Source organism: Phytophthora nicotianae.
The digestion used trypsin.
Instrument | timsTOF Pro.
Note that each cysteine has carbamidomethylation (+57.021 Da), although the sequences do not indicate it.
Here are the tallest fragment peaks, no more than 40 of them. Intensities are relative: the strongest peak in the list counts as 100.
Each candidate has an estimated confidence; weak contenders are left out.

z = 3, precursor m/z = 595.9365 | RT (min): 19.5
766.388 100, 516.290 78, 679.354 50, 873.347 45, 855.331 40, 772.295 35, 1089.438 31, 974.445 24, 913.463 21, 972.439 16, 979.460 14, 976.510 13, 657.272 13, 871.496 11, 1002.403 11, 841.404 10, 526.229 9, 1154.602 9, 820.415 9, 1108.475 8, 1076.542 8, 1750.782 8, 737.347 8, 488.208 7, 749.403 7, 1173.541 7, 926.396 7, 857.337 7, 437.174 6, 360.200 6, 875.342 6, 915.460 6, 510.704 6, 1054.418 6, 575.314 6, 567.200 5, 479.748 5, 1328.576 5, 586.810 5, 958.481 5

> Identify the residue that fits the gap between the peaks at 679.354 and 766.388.
A residue mass of 87.032, that of serine (S), matches the observed gap of 87.034.

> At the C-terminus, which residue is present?
Arginine (R).

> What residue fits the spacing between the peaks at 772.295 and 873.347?
Gap 101.052: threonine (T), residue mass 101.048.

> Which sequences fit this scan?
1. HETASMDTFSYGVANR [0.99]

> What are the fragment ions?
y3 = 360.20 | y5 = 516.29 | y6 = 679.35 | y7 = 766.39 | y8 = 913.46 | b5 = 526.23 | b6 = 657.27 | b7 = 772.30 | b8 = 873.35 | b8²⁺ = 437.17 | b9²⁺ = 510.70 | b8-H2O = 855.33 | b9-H2O = 1002.40 | b10-H2O = 1089.44

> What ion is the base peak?
The identity of the m/z 766.388 peak is y7: the last 7 residues (SYGVANR), charge 1+.